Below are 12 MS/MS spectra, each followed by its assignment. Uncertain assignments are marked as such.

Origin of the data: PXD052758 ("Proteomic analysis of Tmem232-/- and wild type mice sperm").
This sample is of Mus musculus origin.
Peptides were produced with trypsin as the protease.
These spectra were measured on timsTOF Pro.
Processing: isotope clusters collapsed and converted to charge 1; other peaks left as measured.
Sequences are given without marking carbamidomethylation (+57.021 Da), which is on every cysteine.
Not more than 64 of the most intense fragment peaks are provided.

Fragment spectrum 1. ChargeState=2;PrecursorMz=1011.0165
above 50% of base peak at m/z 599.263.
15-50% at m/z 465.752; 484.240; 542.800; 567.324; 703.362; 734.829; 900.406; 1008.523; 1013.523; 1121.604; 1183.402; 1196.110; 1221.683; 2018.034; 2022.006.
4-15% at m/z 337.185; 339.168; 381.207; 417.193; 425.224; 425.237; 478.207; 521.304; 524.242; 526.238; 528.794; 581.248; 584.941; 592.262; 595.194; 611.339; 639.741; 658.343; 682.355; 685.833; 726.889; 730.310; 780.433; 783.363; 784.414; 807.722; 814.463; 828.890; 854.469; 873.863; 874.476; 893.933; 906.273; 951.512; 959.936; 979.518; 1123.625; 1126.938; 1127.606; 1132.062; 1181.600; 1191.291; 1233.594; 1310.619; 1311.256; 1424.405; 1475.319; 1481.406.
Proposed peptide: [Delta:H(2)C(2)]-EGTIGDMAVLGITESFQVK
Conf.: 40%
Lower-ranked matches: anything else (60%)
Neutral mass: 2020.018 Da
Fragment annotation: 484.240 is b5 | 521.304 is y4 | 581.248 is b6-H2O | 599.263 is b6 | 703.362 is y13-NH3++ | 730.310 is b7 | 854.469 is y16++ | 900.406 is b9 | 951.512 is y8 | 1008.523 is y9 | 1121.604 is y10

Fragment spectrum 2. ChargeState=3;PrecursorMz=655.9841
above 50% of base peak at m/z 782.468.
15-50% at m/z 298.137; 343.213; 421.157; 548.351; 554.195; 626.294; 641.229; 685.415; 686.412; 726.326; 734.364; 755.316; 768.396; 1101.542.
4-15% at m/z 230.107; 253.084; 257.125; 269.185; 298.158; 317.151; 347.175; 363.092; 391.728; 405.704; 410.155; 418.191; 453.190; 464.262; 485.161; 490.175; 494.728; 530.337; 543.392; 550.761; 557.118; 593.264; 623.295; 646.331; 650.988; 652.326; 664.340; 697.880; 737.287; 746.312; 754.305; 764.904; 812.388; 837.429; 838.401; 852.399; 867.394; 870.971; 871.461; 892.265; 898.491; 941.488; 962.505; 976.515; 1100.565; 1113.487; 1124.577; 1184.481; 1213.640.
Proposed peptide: HDWN[Deamidated]SLLSDDPHLLFR
Conf.: 85%
Lower-ranked matches: anything else (15%)
PTMs: deamidation on N4 | Monoisotopic mass: 1964.9381 Da | Explained intensity: 33% | Neutral mass: 1964.930 Da
Fragment annotation: 343.213 is y5++ | 421.157 is b3-H2O | 548.351 is y4 | 554.195 is b4 | 641.229 is b5 | 685.415 is y5 | 697.880 is y12-H2O++ | 737.287 is b6-NH3 | 754.305 is b6 | 782.468 is y6 | 867.394 is b7 | 1184.481 is b10

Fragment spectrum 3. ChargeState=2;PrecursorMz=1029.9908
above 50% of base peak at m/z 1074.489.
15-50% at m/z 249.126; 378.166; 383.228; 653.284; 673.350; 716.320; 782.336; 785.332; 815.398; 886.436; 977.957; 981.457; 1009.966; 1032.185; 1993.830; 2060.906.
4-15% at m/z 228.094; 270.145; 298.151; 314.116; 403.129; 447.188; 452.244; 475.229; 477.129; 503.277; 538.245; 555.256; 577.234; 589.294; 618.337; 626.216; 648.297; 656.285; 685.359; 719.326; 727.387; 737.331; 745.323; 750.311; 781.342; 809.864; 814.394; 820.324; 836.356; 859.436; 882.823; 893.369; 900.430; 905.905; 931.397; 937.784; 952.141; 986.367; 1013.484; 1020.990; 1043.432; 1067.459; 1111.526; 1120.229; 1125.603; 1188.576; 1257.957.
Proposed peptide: [Delta:H(2)C(2)]-VSGISMDVAVPENTGQDSAR
Conf.: 40%
Lower-ranked matches: anything else (60%)
Neutral mass: 2057.967 Da
Fragment annotation: 270.145 is b3 | 383.228 is b4 | 447.188 is int(ISMD) | 452.244 is b5-H2O | 716.320 is b7 | 815.398 is b8 | 886.436 is b9 | 1020.990 is parent-H2O++ | 1074.489 is y10

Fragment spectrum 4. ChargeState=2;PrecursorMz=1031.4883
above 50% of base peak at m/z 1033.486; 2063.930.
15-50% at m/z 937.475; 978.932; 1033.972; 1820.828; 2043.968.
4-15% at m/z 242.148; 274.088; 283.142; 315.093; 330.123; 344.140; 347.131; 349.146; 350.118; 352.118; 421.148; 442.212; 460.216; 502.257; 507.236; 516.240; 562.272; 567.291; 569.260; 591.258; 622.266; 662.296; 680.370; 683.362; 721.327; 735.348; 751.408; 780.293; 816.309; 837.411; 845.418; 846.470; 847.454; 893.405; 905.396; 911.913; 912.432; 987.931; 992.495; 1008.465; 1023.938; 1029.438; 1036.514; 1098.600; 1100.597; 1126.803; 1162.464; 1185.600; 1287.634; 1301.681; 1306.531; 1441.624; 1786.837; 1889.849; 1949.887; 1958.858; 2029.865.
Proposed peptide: LQW[Dioxidation]MAGGTFTGEALQYTR
Conf.: 90%
PTMs: dioxidation on W3 | Monoisotopic mass: 2060.9626 Da | Explained intensity: 16% | Neutral mass: 2060.962 Da
Fragment annotation: 242.148 is b2 | 442.212 is b3-H2O | 460.216 is b3 | 567.291 is y4 | 591.258 is b4 | 662.296 is b5 | 680.370 is y5 | 751.408 is y6 | 937.475 is y8 | 1185.600 is y10 | 1820.828 is y16

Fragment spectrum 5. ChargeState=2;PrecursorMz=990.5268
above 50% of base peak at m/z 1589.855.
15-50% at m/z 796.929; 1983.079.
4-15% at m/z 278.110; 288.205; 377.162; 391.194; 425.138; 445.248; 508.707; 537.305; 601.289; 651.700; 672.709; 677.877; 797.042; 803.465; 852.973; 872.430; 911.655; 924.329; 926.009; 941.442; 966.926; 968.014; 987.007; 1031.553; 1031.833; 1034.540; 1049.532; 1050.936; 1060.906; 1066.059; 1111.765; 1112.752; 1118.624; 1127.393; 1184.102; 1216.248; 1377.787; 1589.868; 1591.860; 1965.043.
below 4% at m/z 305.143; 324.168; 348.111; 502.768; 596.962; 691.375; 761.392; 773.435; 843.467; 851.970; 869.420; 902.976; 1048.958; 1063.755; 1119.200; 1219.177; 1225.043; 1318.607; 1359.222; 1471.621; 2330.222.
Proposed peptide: NYLPN[Deamidated]FIQSVLSSIDLR
Conf.: 25%
Lower-ranked matches: NYLPNFIQ[Deamidated]SVLSSIDLR (5%); anything else (70%)
Localization is not certain.
Neutral mass: 1979.039 Da
Fragment annotation under the best match: 278.110 is b2 | 288.205 is y2 | 391.194 is b3 | 803.465 is y7 | 843.467 is y15-NH3++ | 851.970 is y15++ | 1377.787 is y12 | 1589.855 is y14

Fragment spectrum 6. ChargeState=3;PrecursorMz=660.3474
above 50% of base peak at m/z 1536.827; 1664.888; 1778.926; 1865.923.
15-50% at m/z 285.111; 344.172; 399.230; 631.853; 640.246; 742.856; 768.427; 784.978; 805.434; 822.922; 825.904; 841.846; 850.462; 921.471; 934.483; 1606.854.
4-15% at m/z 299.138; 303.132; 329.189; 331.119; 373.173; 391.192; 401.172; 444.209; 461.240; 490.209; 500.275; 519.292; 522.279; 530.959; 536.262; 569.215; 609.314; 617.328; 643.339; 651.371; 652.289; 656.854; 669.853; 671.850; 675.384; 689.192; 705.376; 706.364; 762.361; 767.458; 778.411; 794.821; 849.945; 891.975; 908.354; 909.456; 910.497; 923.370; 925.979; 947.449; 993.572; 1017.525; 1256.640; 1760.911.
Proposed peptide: LSDGAWSPVRPAVFFTTK
Conf.: 65%
Lower-ranked matches: anything else (35%)
Neutral mass: 1978.020 Da
Fragment annotation: 373.173 is b4 | 444.209 is b5 | 643.339 is y5 | 675.384 is y12++ | 768.427 is y13++ | 910.497 is y8 | 1606.854 is y14 | 1760.911 is y16-H2O | 1778.926 is y16 | 1865.923 is y17

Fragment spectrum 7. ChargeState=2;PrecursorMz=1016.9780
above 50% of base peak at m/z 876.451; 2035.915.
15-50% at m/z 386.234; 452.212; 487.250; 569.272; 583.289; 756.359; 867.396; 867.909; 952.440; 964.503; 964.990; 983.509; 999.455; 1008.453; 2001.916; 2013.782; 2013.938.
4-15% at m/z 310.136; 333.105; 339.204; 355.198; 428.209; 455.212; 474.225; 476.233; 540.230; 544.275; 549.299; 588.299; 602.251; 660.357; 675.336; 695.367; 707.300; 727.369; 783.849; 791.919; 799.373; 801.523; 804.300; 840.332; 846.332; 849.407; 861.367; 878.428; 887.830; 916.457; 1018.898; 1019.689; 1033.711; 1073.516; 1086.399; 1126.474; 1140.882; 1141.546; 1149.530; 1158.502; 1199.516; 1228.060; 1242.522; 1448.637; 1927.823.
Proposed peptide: QMVNICDPAQPETYPAAK
Conf.: 60%
Lower-ranked matches: anything else (40%)
Neutral mass: 2031.941 Da
Fragment annotation: 386.234 is y4 | 455.212 is b4-H2O | 549.299 is y5 | 569.272 is b5-NH3 | 861.367 is b7 | 876.451 is y8 | 878.428 is y16-H2O++ | 1008.453 is parent-NH3++

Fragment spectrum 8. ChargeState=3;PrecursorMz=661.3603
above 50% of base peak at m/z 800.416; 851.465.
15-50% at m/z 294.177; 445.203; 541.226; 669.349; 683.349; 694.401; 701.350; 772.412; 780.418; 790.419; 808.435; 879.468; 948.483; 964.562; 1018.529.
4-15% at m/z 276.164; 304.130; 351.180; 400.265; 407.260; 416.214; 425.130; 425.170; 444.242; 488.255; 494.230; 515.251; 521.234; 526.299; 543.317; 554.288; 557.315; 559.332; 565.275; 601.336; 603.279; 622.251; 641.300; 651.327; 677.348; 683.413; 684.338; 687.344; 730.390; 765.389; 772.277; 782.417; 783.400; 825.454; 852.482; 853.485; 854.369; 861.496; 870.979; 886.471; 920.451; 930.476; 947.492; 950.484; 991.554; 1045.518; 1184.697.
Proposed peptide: KLDQDTVFALAN[Ammonia-loss]YILFK
Conf.: 75%
Lower-ranked matches: anything else (25%)
Neutral mass: 1981.059 Da
Fragment annotation: 294.177 is y2 | 351.180 is b6++ | 407.260 is y3 | 683.349 is b6-H2O | 683.413 is y5 | 701.350 is b6 | 780.418 is y6 | 782.417 is b7-H2O | 783.400 is b7-NH3 | 800.416 is b7 | 851.465 is y7 | 947.492 is b8 | 964.562 is y8 | 1018.529 is b9

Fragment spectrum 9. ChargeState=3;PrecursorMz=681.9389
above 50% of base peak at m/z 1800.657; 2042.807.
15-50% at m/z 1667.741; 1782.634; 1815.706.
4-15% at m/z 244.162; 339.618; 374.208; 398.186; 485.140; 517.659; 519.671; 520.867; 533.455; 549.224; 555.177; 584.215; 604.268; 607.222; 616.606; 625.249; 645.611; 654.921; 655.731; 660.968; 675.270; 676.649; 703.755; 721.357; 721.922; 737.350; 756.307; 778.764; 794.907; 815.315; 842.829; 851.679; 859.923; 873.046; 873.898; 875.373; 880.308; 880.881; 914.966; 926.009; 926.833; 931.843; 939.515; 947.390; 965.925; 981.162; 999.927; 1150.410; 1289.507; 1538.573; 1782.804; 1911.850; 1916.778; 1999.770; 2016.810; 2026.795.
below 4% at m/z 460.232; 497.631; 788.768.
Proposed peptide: no reliable match
Neutral mass: 2042.795 Da

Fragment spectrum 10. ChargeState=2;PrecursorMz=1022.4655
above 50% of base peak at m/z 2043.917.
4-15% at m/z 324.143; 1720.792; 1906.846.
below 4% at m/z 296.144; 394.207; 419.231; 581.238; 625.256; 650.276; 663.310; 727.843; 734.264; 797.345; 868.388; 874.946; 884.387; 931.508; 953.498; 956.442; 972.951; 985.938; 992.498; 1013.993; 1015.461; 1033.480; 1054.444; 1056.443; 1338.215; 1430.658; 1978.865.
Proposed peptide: HWPQGPSTVDAAFSWDDK
Conf.: 90%
PTMs: none | Monoisotopic mass: 2042.9123 Da | Explained intensity: 79% | Neutral mass: 2042.916 Da
Fragment annotation: 324.143 is b2 | 650.276 is y5 | 797.345 is y6 | 868.388 is y7 | 1054.444 is y9 | 1720.792 is y16 | 1906.846 is y17 | 2043.917 is parent

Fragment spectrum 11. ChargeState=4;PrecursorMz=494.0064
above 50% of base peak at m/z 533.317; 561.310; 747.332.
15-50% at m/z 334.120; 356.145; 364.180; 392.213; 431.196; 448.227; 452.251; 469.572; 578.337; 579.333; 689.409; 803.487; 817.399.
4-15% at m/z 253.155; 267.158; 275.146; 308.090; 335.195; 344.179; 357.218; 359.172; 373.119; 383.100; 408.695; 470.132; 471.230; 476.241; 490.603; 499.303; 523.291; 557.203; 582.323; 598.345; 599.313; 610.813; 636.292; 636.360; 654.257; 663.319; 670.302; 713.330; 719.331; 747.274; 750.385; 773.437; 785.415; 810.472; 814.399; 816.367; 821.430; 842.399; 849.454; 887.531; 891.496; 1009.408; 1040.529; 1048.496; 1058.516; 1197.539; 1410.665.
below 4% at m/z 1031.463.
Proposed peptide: RYAGLKPEELPT[Dehydrated]CESLK
Conf.: 30%
Lower-ranked matches: anything else (70%)
Neutral mass: 1971.996 Da
Fragment annotation: 356.145 is int(PEE) | 408.695 is y7++ | 431.196 is b4-NH3 | 448.227 is b4 | 533.317 is a5 | 561.310 is b5 | 636.292 is y5 | 689.409 is b6 | 719.331 is y6 | 1058.516 is y9

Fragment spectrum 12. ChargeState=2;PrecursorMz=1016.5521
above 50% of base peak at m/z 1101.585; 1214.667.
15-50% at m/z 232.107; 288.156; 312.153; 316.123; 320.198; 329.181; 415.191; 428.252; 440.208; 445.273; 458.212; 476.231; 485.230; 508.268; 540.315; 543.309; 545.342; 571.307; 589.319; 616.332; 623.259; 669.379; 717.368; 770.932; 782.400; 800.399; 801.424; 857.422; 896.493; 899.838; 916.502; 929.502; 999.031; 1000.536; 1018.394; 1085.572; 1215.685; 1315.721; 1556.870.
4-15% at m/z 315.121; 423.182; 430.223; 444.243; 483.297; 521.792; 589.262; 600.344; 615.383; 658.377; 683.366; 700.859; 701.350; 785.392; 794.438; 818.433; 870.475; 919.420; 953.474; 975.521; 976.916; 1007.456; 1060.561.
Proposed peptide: TSSVTLQTITAQN[Deamidated]AAVQAVK
Conf.: 65%
Lower-ranked matches: TSSVTLQTITAQ[Deamidated]NAAVQAVK (25%)
Localization is not certain.
Neutral mass: 2031.090 Da
Fragment annotation under the best match: 288.156 is int(SVT) | 428.252 is y4-NH3 | 444.243 is int(TLQT) | 445.273 is y4 | 476.231 is b5 | 571.307 is b6-H2O | 589.319 is b6 | 615.383 is y6 | 658.377 is y13++ | 717.368 is b7 | 800.399 is b8-H2O | 818.433 is b8 | 870.475 is y17-NH3++ | 929.502 is y9 | 1000.536 is y10 | 1085.572 is b11-H2O | 1101.585 is y11 | 1214.667 is y12 | 1315.721 is y13 | 1556.870 is y15